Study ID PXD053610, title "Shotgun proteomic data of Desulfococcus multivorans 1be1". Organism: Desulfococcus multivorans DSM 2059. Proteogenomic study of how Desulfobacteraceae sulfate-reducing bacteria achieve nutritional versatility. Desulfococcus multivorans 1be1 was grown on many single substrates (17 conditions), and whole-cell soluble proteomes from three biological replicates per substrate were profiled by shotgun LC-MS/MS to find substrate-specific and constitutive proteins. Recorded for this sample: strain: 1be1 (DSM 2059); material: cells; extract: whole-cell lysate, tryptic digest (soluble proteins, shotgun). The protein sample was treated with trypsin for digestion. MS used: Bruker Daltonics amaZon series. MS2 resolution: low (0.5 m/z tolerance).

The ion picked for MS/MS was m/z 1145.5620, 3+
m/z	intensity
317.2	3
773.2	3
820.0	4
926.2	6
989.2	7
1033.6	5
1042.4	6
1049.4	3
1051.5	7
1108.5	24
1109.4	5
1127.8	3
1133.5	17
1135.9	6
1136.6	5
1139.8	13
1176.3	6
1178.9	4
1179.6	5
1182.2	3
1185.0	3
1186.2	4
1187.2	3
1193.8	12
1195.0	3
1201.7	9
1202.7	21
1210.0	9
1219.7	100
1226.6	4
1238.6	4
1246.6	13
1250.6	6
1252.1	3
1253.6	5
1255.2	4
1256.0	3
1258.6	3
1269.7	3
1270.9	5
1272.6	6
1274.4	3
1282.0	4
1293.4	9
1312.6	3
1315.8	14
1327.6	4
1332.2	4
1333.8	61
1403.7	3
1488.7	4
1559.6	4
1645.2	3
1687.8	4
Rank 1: SPAGIFAEYLGLNPQPTFYVETLC(+57.02)SSSSTGLK (60%)
Measured neutral mass: 3433.664 Da
Explained peaks: 317.2: y3; 773.2: b8; 926.2: y9; 1049.4: b10; 1051.5: y19 2+; 1108.5: y20 2+; 1139.8: precursor-H2O 3+; 1193.8: y22 2+; 1201.7: b12-H2O; 1219.7: b12; 1246.6: b23-H2O 2+ or b23-NH3 2+; 1255.2: b23 2+; 1269.7: y12; 1315.8: b13-H2O; 1333.8: b13